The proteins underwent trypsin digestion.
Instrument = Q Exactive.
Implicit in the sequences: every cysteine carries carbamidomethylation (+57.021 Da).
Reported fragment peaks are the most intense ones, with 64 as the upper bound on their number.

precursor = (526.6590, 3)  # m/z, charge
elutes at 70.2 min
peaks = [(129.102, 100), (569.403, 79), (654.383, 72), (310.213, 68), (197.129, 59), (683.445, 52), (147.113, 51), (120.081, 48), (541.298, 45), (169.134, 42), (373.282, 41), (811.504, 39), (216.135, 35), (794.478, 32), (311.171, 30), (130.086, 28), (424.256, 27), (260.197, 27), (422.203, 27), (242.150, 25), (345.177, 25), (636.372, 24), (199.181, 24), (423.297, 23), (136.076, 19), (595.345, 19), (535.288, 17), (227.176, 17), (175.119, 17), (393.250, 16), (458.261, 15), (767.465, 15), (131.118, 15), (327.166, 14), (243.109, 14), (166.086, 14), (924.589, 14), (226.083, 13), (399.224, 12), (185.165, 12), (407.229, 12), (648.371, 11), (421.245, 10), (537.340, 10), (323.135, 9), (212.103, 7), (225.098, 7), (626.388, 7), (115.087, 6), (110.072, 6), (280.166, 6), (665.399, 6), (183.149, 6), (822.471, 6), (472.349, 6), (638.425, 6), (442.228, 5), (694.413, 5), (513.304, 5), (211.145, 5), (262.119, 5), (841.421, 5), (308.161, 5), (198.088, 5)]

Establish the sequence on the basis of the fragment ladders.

The precursor appears at m/z 526.6590 with charge 3+; its neutral mass is 1576.955 Da.

With water plus a proton (19.018) as the starting point, the y ladder from the C-terminus reads:
y1 147.113: +128.095 = K
y2 260.197: +113.084 = L/I
y3 373.282: +113.085 = L/I
y4 472.349: +99.067 = V
y5 569.403: +97.054 = P
y6 683.445: +114.042 = N
y7 811.504: +128.059 = Q
y8 924.589: +113.085 = L/I
The whole peptide (MH+) lies 653.37 above the last y ion, matching a gap, not read here

The b series is read from the N-terminus and starts from a proton (1.007):
b2 216.135: +215.128 = a gap that fits K + S (order open)
b3 345.177: +129.042 = E
b4 442.228: +97.051 = P
b5 541.298: +99.070 = V
b6 654.383: +113.085 = L/I
b7 767.465: +113.082 = L/I

Putting the steps together: <gap 215.128>EPVLLQNPVLLK. This is not a full sequence. L = Leu or Ile.

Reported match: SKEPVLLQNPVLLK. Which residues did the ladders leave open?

215.128: SK, 215.127 by calculation
Calculated mass 1576.955 Da; observed 1576.955 Da.

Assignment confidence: near certain
Annotation:
- 129.10: y1-H2O
- 130.09: y1-NH3
- 147.11: y1
- 169.13: int PV-CO
- 197.13: int PV
- 199.18: int LL-CO
- 212.10: int NP
- 216.14: b2
- 227.18: int LL
- 242.15: int LQ
- 243.11: int QN
- 260.20: y2
- 310.21: int PVL
- 311.17: int NPV
- 327.17: b3-H2O
- 345.18: b3
- 373.28: y3
- 423.30: int PVLL
- 424.26: int NPVL
- 442.23: b4
- 472.35: y4
- 513.30: a5
- 541.30: b5
- 569.40: y5
- 626.39: a6
- 636.37: b6-H2O
- 654.38: b6
- 665.40: int PVLLQN
- 683.45: y6
- 767.47: b7
- 794.48: y7-NH3
- 811.50: y7
- 924.59: y8